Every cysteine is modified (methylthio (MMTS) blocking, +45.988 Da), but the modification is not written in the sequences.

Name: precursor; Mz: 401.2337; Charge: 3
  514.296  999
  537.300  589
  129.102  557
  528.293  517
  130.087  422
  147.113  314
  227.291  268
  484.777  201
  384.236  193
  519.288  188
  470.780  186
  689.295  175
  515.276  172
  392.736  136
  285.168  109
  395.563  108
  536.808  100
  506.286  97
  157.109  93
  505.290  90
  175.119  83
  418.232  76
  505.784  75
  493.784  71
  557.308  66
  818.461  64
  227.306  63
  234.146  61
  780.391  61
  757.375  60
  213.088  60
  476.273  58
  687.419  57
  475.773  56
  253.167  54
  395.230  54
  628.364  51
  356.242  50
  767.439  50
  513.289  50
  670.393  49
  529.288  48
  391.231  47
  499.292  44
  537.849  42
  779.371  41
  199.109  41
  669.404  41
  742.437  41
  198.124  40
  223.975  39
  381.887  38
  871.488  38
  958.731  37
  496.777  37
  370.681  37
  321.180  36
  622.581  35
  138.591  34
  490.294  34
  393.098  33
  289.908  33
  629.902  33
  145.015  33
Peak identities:
147.11,y1 +K
234.15,y2 +S
321.18,y3 +S
418.23,y4 +P
687.42,y6 +IR
818.46,y7 +M
285.17,b2 +RQ
384.24,b3 +V
515.28,b4 +M
628.36,b5 +I
392.74,b6++ +R
484.78,b8++ +PS
528.29,b9++ +S
129.10,y1-H2O
130.09,y1-NH3
557.31,y5-NH3
669.40,y6-H2O
670.39,y6-NH3
514.30,y9-H2O++
767.44,b6-NH3
475.77,b8-H2O++
519.29,b9-H2O++
356.24,a3
395.23,precursor-H2O+++
395.56,precursor-NH3+++
476.27,b8-H2O++ iso1
Best match: RQVMIRPSSK 0.99
Formula: C50H92N18O14S | Monoisotopic mass: 1200.6761 Da | Intensity explained: 61% | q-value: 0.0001 | Precursor neutral mass: 1200.679 Da | Residues the ladder does not order: R1-Q2

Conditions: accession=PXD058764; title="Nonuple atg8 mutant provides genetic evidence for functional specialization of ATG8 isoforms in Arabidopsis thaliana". Source organism: Arabidopsis thaliana. For digestion, trypsin was used. The fragmentation method was HCD, and the measurements were made on Orbitrap Exploris 480.